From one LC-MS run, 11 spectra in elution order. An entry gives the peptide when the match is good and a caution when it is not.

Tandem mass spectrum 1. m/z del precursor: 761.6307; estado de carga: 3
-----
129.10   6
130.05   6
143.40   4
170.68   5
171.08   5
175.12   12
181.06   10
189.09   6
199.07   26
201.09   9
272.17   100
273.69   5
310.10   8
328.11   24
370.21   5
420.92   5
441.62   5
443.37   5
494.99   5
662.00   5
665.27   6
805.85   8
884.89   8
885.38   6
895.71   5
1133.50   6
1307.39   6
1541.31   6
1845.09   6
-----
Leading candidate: unidentified
Measured neutral mass: 2281.870 Da

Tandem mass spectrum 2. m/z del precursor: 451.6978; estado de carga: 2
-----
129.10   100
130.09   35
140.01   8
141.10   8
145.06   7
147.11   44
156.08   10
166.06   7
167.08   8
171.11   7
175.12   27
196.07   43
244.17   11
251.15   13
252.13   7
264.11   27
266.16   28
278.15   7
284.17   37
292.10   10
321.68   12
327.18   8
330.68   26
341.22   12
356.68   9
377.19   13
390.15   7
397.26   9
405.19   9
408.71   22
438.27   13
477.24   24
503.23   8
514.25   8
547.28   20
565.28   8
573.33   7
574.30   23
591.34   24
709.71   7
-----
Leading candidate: unassigned
Measured neutral mass: 901.381 Da

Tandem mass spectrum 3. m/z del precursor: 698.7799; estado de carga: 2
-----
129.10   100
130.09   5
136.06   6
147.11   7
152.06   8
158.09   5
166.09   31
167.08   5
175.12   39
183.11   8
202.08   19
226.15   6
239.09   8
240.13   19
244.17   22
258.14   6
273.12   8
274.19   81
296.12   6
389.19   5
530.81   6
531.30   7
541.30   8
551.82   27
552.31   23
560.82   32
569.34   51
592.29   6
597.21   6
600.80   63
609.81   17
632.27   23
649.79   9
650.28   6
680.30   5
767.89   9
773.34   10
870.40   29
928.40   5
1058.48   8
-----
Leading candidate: not identified
Measured neutral mass: 1395.545 Da

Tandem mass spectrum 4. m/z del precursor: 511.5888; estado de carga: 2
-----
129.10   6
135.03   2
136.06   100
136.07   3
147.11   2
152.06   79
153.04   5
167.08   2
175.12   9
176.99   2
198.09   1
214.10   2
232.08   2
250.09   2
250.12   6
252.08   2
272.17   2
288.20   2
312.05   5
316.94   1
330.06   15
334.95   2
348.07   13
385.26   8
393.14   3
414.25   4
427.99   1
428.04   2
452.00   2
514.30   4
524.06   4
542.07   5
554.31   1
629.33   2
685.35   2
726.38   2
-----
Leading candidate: unknown
Measured neutral mass: 1021.163 Da

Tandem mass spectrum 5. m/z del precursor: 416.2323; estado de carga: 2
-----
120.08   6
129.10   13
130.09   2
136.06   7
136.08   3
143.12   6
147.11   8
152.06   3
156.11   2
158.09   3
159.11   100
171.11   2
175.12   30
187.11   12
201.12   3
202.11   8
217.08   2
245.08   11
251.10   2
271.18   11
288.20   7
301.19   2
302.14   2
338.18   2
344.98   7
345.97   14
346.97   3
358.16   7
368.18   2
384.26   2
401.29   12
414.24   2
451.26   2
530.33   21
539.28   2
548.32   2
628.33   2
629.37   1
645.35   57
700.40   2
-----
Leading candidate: SVDEIIR
Match confidence: 0.90
Other contenders: none
Formula: C35H62N10O13 | Calculated monoisotopic mass: 830.4498 Da | Matched intensity: 73% | Measured neutral mass: 830.450 Da | Residues the ladder does not order: S1-V2
Peak labels: 175.12: y(1), 288.20: y(2), 401.29: y(3), 530.33: y(4), 645.35: y(5), 187.11: b(2), 302.14: b(3), 158.09: y(1)-NH3, 271.18: y(2)-NH3, 384.26: y(3)-NH3, 628.33: y(5)-NH3, 159.11: a(2), 217.08: int(DE-CO), 245.08: int(DE), 358.16: int(DEI)

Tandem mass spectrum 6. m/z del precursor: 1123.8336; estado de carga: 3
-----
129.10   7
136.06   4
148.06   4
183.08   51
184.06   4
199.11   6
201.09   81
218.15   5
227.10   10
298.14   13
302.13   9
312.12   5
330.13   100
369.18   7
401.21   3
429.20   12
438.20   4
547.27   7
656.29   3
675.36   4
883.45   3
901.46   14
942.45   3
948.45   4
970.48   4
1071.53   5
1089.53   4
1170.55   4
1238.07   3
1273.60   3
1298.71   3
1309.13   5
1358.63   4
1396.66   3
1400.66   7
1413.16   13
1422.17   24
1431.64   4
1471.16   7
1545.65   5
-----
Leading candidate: unidentified
Measured neutral mass: 3368.479 Da

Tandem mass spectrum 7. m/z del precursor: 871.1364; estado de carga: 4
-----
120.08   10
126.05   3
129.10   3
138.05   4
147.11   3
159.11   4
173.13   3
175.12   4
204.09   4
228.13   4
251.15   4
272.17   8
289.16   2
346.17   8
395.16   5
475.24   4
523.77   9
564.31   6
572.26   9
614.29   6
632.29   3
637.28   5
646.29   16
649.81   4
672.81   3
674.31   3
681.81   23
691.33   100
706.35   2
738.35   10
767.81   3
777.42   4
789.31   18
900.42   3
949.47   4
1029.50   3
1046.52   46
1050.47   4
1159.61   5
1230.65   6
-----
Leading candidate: unassigned
Measured neutral mass: 3480.516 Da

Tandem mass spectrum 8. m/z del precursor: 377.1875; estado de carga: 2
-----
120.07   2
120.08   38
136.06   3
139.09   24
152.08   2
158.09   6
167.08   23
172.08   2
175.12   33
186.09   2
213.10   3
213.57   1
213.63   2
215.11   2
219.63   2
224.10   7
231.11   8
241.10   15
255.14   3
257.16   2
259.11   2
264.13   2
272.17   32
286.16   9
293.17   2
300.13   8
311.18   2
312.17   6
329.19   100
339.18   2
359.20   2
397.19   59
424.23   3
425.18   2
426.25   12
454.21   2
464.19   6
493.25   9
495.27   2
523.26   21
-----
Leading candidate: unassigned
Measured neutral mass: 752.360 Da

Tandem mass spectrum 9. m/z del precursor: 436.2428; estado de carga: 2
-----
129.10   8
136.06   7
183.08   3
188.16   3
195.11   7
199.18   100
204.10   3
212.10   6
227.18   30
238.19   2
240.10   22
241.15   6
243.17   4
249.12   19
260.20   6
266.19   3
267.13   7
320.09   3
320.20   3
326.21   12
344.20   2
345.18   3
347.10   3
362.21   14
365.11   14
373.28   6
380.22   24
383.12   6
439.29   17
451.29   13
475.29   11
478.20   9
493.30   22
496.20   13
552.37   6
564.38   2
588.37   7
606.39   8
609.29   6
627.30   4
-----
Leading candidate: no reliable match
Measured neutral mass: 870.471 Da

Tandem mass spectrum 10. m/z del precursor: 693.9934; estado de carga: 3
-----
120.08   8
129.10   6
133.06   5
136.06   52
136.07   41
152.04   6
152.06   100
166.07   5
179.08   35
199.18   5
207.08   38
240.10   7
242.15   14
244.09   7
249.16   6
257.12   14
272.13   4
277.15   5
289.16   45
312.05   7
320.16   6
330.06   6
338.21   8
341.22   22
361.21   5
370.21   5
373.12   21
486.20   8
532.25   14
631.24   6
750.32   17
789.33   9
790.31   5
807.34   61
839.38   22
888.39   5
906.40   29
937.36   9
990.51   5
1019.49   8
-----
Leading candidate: none found
Measured neutral mass: 2078.958 Da

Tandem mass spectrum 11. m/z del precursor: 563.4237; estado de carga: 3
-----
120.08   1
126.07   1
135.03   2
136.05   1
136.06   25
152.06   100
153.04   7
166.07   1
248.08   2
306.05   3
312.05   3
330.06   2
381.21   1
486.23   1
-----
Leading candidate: none found
Measured neutral mass: 1687.249 Da

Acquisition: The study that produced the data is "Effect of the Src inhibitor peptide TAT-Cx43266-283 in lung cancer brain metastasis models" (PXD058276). Source species: Mus musculus. The sample: extract: phosphopeptides (titanium dioxide enrichment). Peptides were generated by digestion with trypsin. The instrument used was Q Exactive.